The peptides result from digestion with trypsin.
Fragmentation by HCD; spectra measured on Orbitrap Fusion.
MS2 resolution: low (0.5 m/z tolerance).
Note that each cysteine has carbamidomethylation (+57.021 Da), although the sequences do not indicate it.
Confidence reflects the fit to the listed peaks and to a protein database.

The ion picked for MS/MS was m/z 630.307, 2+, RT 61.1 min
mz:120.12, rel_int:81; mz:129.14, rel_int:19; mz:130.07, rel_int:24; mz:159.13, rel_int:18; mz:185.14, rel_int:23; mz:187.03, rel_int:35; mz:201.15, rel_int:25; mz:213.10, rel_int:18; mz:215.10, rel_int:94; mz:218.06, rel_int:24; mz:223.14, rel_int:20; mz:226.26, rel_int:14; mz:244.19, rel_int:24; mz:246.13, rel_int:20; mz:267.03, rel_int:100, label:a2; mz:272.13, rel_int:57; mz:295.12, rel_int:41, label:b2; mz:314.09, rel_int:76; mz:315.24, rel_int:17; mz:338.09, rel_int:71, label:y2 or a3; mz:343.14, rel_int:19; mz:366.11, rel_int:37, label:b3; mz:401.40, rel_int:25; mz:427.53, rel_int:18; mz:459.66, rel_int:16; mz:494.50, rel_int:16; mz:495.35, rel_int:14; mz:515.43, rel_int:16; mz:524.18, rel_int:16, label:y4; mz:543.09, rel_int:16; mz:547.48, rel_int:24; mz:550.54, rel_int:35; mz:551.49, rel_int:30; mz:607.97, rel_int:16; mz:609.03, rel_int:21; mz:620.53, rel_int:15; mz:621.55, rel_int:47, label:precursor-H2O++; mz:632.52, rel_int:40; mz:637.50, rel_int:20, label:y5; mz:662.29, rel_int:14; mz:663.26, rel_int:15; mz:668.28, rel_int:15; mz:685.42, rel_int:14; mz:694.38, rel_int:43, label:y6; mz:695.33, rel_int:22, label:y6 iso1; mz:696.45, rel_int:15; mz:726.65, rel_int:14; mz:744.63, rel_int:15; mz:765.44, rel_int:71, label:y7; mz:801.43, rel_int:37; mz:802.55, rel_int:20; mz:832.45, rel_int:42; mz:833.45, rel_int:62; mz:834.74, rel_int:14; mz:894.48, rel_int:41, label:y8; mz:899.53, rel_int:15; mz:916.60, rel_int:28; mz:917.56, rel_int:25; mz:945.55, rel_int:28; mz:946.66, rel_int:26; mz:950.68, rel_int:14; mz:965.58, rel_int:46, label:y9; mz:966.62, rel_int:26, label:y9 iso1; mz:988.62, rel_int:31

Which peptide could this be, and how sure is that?
FFAEAGIADYR (0.99)

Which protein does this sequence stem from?
ATP phosphoribosyltransferase (hisG, A0A1P8QWN9), residues 148 to 158.

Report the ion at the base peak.
At m/z 267.03: a2, corresponding to the first 2 residues (FF), charge 1+, minus CO.

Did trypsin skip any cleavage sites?
Missed sites: 0.

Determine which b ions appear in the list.
b2 and b3.